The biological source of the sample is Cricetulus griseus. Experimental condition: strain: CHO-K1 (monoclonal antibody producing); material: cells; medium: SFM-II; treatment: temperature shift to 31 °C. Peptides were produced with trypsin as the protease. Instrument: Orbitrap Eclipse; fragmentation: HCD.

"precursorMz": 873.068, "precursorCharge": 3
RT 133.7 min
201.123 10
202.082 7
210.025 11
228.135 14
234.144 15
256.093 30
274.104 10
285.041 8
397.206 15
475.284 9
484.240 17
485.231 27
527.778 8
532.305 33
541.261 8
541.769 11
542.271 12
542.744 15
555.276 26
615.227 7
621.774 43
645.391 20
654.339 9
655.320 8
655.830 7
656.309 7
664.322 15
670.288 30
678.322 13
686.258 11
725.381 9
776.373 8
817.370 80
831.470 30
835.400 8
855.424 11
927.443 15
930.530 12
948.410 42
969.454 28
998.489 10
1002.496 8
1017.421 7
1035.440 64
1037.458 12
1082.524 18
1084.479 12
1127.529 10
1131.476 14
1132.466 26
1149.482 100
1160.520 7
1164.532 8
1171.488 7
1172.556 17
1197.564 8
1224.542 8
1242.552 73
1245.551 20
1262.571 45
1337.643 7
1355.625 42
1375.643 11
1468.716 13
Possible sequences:
1) ASDPDEAKLAEDILNSMFDASYSK | 99%
Modifications: none
Molecular formula: C112H173N27O43S
Calculated mass: 2616.1901 Da
Order taken from the database: A1-D3, P4-E6, K8-L9, F18-D19, S23-K24
Annotated peaks: y2 (234.144) | y3 (397.206) | y4 (484.240) | y5 (555.276) | y7 (817.370) | y8 (948.410) | y9 (1035.440) | y10 (1149.482) | y11 (1262.571) | y12 (1375.643) | y21^2+ (1172.556) | b3 (274.104) | b6 (615.227) | b7 (686.258) | b9 (927.443) | b10 (998.489) | b11 (1127.529) | b12 (1242.552) | b12^2+ (621.774) | b13 (1355.625) | b13^2+ (678.322) | b14 (1468.716) | b16^2+ (835.400) | y9-H2O (1017.421) | y10-H2O (1131.476) | y10-NH3 (1132.466) | y11-NH3 (1245.551) | b3-H2O (256.093) | b12-H2O (1224.542) | b13-H2O (1337.643) | internal NS (202.082) | internal LN (228.135) | internal PDEAK (541.261)